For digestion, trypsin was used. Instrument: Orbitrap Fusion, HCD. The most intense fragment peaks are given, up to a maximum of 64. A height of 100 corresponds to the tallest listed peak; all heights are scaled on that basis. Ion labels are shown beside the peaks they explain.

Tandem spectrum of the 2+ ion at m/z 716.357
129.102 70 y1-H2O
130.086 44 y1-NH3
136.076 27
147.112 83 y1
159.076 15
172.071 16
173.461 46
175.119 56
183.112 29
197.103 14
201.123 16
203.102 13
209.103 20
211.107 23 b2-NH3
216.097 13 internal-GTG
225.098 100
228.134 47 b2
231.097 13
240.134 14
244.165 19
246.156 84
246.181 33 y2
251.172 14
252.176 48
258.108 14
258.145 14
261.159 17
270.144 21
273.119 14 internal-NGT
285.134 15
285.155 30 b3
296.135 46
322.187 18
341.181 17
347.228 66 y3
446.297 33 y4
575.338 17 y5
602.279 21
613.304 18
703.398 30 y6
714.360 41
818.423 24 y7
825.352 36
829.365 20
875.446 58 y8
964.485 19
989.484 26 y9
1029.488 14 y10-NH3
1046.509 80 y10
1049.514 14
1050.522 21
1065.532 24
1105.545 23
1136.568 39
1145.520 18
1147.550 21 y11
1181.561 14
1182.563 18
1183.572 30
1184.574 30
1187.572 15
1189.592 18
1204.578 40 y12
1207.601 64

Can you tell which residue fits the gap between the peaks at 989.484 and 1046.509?
Gap 57.025: glycine (G), residue mass 57.021.

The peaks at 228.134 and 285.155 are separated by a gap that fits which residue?
The residue matching the gap of 57.021 is glycine (G), residue mass 57.021.

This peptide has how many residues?
Length: 14 residues.

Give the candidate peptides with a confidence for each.
INGTGNGDQEVTVK
Est. probability: 99%
Close rivals: nothing close